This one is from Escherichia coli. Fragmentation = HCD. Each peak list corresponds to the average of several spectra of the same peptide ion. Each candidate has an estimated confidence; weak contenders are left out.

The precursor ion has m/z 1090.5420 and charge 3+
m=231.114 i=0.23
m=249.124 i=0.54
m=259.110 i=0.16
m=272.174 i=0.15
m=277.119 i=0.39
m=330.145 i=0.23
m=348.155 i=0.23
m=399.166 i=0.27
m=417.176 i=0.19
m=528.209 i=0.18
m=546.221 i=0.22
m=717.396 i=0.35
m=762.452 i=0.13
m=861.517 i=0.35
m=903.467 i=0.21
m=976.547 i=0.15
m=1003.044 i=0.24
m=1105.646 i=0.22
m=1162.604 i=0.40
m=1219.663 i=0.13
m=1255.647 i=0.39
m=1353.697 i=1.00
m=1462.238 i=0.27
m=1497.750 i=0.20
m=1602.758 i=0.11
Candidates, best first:
#1 EFASEPVWFGDSDRASLGVDKDVYLTIPR, 0.90
Modifications: none; Theoretical neutral mass: 3268.6041 Da; From protein: D-alanyl-D-alanine carboxypeptidase DacA (dacA, P0AEB2); Protein positions: 303-331; Residues the ladder does not order: E1-F2, S4-E5, P6-V7, F9-D11, S12-V19, D20-K21, Y24-I27, P28-R29
Matched peaks:
249.124	a2
259.110	b2-18
272.174	y2
277.119	b2
330.145	b3-18
348.155	b3
417.176	b4-18
546.221	b5-18
762.452	y6
861.517	y7
976.547	y8
1003.044	y18^2
1162.604	y21^2
1219.663	y10
1255.647	y22^2
1353.697	y24^2